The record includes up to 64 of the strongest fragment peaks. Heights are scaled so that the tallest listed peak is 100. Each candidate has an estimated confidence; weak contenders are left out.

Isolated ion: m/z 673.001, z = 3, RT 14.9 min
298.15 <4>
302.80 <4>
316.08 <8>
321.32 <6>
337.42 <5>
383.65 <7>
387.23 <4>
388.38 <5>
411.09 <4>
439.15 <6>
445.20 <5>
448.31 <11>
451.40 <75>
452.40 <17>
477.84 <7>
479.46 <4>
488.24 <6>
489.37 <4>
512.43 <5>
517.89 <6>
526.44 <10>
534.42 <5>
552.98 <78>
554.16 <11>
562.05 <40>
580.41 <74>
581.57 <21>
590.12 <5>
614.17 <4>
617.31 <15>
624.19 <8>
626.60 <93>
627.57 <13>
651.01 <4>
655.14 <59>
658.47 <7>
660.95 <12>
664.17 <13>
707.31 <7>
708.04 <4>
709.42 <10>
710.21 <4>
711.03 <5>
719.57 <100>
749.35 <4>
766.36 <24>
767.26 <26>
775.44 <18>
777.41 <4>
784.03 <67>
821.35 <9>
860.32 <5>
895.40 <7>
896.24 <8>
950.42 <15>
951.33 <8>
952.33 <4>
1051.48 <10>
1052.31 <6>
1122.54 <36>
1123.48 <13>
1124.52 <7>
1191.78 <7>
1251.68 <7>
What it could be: {"(+304.21)-DSAENETAEGEEK(+304.21)": "99%"}
Monoisotopic mass: 2015.9781 Da | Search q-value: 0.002 | Source protein: Caldesmon 1 (Cald1, E9QA15) | Position in protein: 140-152 | Taxon: Mus musculus | Measured neutral mass: 2015.981 Da | Cleavage: one end was not made by the enzyme | Residues the ladder does not order: D1-E4
Peak annotations: 451.40 (y1 +K(+304.21)), 580.41 (y2 +E), 709.42 (y3 +E), 766.36 (y4 +G), 895.40 (y5 +E), 448.31 (y5^2+), 534.42 (y7^2+ +TA), 707.31 (b4), 821.35 (b5 +N), 950.42 (b6 +E), 1051.48 (b7 +T), 526.44 (b7^2+), 1122.54 (b8 +A), 562.05 (b8^2+), 1251.68 (b9 +E), 626.60 (b9^2+), 655.14 (b10^2+ +G), 719.57 (b11^2+ +E), 784.03 (b12^2+ +E), 552.98 (b8-18^2+), 617.31 (b9-18^2+), 452.40 (y1 13C), 581.57 (y2 13C), 951.33 (b6 13C), 1052.31 (b7 13C), 1123.48 (b8 13C)

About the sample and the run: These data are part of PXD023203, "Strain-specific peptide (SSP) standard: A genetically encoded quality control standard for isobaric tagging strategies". The sample was taken from Mus musculus. Sample conditions: material: liver; mixed channels: liver from 8 mouse strains (129S1/SvImJ, A/J, C57BL/6J, CAST/EiJ, NOD/ShiLtJ, NZO/HlLtJ, PWK/PhJ, WSB/EiJ). Protein cleavage by trypsin. Acquisition details: instrument Orbitrap Eclipse, fragmentation CID. Fragment tolerance: 0.5 m/z.